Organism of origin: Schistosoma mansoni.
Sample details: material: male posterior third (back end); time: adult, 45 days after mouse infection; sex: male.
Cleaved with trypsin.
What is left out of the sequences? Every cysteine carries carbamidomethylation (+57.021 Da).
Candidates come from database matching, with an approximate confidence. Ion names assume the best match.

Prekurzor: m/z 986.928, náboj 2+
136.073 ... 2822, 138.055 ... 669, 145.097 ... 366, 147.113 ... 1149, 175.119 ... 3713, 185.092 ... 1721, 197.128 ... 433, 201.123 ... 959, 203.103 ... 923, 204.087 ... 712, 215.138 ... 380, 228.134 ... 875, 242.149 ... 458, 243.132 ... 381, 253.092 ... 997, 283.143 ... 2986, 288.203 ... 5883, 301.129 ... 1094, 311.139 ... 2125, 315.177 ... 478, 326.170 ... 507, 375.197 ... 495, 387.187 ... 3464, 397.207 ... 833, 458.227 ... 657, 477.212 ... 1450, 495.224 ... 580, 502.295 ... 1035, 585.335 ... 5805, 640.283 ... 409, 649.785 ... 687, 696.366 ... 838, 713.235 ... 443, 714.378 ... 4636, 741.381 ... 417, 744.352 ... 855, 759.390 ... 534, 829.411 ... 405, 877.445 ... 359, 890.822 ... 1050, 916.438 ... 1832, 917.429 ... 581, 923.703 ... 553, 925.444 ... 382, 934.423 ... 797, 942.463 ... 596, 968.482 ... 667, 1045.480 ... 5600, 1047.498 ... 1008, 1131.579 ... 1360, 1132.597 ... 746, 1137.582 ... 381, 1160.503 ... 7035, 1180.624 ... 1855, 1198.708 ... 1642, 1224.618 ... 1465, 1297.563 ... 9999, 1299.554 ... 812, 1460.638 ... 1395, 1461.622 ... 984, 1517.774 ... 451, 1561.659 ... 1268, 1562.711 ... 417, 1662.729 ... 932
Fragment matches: y1 +R = 175.119 | y3 +AE = 375.197 | y5 +PI = 585.335 | y6 +E = 714.378 | y7 +D = 829.411 | y8 +S = 916.438 | y9 +E = 1045.480 | y10 +D = 1160.503 | y11 +H = 1297.563 | y12 +Y = 1460.638 | y13 +T = 1561.659 | y14 +T = 1662.729 | b2 +YF = 311.139 | y6-H2O = 696.366 | y11-H2O(2+) = 640.283 | b4-H2O = 495.224 | a2 = 283.143 | internal TT-H2O = 185.092 | internal TT = 203.103 | internal HD = 253.092 | internal YH = 301.129 | immonium Y = 136.073
Peptide: YFTTYHDESDEPIAER, probability 99%
Modifications: none | Calculated monoisotopic mass: 1971.8487 Da | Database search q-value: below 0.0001 | Residues whose order the peaks leave open: Y1-F2, P12-I13, A14-E15